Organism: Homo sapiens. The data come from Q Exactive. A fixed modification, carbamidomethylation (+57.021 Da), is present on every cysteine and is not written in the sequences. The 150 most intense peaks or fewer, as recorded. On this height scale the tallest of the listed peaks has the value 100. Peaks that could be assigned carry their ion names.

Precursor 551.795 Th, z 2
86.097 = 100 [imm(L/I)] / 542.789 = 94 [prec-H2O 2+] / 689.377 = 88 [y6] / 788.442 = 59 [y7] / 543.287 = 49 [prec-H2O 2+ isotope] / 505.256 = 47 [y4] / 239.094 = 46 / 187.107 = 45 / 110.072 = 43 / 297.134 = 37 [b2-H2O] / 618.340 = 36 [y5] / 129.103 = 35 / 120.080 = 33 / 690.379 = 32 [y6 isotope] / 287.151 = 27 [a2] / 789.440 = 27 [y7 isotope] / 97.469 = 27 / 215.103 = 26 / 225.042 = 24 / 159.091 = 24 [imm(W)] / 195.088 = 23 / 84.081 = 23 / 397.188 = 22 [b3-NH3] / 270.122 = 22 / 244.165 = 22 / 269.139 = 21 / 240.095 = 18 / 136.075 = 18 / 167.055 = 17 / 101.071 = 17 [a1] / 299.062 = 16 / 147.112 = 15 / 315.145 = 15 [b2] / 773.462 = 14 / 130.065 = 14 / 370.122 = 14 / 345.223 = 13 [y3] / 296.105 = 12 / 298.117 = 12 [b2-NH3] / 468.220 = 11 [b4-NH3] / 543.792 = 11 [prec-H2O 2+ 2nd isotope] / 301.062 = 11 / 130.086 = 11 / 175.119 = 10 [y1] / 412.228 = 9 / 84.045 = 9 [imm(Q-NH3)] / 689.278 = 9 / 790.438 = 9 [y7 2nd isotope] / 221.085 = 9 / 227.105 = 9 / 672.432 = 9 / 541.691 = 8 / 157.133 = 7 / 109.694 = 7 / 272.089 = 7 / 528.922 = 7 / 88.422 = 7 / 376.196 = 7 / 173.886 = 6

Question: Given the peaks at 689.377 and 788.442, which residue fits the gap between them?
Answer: The residue mass of valine (V) is 99.068, which matches the gap of 99.065.

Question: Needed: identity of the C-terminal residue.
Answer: That is arginine (R).

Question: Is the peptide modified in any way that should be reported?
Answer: The answer is no.

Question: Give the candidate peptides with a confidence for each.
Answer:
* QWVAICLGR | 99%

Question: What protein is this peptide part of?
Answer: Regulatory-associated protein of mTOR (RPTOR, Q8N122), residues 575 to 583.

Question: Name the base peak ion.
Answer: m/z 86.097 corresponds to imm(L/I), i.e. the immonium ion of leucine or isoleucine.

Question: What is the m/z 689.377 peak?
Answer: The peak at m/z 689.377 is the ion y6, which here means the last 6 residues (AICLGR), charge 1+.

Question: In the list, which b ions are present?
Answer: b2.